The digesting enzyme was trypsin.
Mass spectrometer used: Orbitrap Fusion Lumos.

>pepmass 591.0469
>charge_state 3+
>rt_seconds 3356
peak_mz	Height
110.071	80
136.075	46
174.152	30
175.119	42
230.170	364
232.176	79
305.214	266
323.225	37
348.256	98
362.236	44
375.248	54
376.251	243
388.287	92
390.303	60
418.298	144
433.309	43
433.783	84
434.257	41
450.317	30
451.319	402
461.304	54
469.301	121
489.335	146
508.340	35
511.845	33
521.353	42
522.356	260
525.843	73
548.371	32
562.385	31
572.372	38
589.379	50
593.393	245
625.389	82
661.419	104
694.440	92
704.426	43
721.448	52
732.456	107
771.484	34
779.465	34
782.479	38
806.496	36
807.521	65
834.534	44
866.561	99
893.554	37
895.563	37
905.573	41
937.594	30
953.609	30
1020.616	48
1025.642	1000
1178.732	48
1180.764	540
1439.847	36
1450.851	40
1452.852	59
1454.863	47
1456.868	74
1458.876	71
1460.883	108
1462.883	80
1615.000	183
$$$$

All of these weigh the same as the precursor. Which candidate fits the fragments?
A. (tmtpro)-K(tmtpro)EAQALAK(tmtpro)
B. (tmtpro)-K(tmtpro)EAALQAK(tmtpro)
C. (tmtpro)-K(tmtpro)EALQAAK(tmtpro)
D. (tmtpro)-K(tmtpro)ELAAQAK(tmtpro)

Option: C; peptide: (tmtpro)-K(tmtpro)EALQAAK(tmtpro). Number of matched b and y ions: 9 for A, 9 for B, 13 for C and 8 for D.

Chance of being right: 99%
Fragment annotation:
451.32	y1 +K(tmtpro)
522.36	y2 +A
593.39	y3 +A
721.45	y4 +Q
834.53	y5 +L
905.57	y6 +A
866.56	b2 +(tmtpro)-K(tmtpro)E
433.78	b2^2
937.59	b3 +A
469.30	b3^2
525.84	b4^2 +L
1178.73	b5 +Q
625.39	b6^2 +A
433.31	y1-H2O
704.43	y4-NH3
305.21	cleaved tag